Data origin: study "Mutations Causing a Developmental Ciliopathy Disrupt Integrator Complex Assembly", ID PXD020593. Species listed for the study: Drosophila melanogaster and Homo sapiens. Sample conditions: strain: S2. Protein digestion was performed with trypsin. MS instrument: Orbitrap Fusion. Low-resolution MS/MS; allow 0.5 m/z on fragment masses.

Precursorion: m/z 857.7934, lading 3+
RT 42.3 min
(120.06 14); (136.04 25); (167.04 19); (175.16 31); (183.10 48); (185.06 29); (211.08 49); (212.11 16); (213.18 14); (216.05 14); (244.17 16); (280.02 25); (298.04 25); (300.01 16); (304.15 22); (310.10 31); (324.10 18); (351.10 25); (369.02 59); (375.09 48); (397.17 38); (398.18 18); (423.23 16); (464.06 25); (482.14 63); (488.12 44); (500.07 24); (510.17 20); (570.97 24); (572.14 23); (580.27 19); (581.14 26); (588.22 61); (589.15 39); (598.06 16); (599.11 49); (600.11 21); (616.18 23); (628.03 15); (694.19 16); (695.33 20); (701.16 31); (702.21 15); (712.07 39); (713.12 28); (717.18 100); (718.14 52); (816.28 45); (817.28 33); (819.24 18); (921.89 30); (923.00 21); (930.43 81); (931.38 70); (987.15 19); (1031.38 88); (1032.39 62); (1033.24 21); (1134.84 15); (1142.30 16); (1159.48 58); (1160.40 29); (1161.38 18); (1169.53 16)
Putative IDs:
- DSPSLVLPIVYDIQTNVTQLAER: secure
Elemental formula: C114H187N29O38; Matched intensity: 47%; Backbone bonds with an ion: 12 of 22; Protein match: Mediator of RNA polymerase II transcription subunit 14 (MED14, Q9W0P8); Location: 1425-1447; Taxon: Drosophila melanogaster; Order not fixed by the main ion series: D1-P3, S4-L5, L7-I13, T15-N16
Marked peaks: 136.04 Y immonium; 175.16 y1; 300.01 b3; 304.15 y2; 369.02 b4-18; 375.09 y3; 488.12 y4; 500.07 b5; 580.27 y10^2; 581.14 b6-18; 599.11 b6; 600.11 b6 iso1; 616.18 y5; 694.19 y12^2 or b7-18; 717.18 y6; 718.14 y6 iso1; 816.28 y7; 930.43 y8 or y16^2; 987.15 y17^2; 1031.38 y9; 1032.39 y9 iso1; 1159.48 y10; 1160.40 y10 iso1